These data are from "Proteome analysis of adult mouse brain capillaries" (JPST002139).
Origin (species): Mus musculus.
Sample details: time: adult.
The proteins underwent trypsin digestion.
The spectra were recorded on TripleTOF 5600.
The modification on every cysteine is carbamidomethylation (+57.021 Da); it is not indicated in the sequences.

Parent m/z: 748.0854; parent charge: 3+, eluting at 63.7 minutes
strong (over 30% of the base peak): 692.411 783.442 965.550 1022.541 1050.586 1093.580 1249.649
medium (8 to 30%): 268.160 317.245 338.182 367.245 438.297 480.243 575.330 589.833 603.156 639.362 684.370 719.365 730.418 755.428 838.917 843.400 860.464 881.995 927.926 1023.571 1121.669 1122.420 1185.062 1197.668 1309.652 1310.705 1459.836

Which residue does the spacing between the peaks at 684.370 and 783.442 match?
The gap is 99.072, which matches valine (V), residue mass 99.068.

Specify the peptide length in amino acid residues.
21 residues.

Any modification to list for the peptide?
No, there is none to report.

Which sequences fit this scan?
TRESPLVPIGVAGCLVIAAYR
Confidence in the match: 99%
Other possibilities: none close

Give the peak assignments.
1022.54 = y9, 783.44 = b7, 1093.58 = y10, 1249.65 = y12, 1050.59 = b10, 692.41 = y6, 575.33 = b11++, 730.42 = y14++, 1459.84 = y14, 639.36 = b13++, 719.37 = b14++, 338.18 = y2, 684.37 = b6, 882.00 = b17++

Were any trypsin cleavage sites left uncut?
1, C-terminal to R2.